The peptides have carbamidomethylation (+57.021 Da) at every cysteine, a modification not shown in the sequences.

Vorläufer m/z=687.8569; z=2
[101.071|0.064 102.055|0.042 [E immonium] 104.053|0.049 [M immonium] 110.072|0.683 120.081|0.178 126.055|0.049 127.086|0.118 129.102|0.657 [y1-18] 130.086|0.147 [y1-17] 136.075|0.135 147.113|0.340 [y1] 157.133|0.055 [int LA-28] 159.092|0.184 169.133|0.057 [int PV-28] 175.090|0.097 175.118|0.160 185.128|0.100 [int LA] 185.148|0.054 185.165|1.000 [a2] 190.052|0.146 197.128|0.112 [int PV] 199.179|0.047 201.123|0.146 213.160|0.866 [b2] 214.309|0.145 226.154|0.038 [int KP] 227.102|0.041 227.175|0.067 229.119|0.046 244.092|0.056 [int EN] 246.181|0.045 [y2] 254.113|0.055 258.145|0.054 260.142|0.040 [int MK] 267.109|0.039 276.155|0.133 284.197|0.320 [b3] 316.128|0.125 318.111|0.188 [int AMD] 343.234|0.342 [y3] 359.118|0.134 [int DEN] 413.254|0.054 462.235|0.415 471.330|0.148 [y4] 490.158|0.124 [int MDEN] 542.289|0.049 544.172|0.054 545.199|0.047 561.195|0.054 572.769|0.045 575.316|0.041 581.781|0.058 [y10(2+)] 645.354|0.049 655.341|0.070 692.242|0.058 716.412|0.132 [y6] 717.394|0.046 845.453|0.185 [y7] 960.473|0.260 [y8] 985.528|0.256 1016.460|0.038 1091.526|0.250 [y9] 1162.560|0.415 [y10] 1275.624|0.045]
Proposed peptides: {"VLAMDENMKPVK": "99%"}
PTMs: none
Chemical formula: C59H103N15O18S2
Calculated mass: 1373.7047 Da
Precursor error: -4.0 ppm
Explained intensity: 60%
Cleavages seen: 9 of 11
Protein match: NTR domain-containing protein (DPMN_172131, A0A9D4E2J1)
Position in protein: 151-162
Taxon: Dreissena polymorpha
Measured neutral mass: 1373.699 Da

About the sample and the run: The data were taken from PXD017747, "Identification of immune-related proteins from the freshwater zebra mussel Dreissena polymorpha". Sample organism: Dreissena polymorpha. Digestion: trypsin. Measurements were performed with Q Exactive HF as the instrument.